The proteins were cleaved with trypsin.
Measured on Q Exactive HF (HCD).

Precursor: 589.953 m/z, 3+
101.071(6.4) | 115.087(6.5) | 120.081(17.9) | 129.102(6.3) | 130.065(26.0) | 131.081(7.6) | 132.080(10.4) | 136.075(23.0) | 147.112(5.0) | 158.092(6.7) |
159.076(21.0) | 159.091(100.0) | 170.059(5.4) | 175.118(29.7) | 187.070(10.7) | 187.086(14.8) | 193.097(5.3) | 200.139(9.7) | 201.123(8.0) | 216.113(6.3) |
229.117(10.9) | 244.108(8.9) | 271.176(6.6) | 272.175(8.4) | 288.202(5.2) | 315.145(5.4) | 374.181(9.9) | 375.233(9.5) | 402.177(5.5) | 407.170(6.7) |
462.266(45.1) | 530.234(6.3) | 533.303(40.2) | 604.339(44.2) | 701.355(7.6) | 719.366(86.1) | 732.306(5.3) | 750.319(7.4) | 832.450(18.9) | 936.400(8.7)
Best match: ASGWQGYWIDAASSLR [99%]
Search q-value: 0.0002
Residues the ladder does not order: A1-S2, G3-W4, G6-Y7
Annotated peaks:
175.12	y1 +R
288.20	y2 +L
375.23	y3 +S
462.27	y4 +S
533.30	y5 +A
604.34	y6 +A
719.37	y7 +D
832.45	y8 +I
159.08	b2 +AS
402.18	b4 +GW
530.23	b5 +Q
750.32	b7 +GY
936.40	b8 +W
158.09	y1-NH3
271.18	y2-NH3
701.36	y7-H2O
732.31	b7-H2O
131.08	a2
374.18	a4
187.07	internal DA
201.12	internal SL
216.11	internal GW-CO
229.12	internal ID
244.11	internal GW
315.15	internal WQ
407.17	internal GYW
101.07	Q immonium
136.08	Y immonium
159.09	W immonium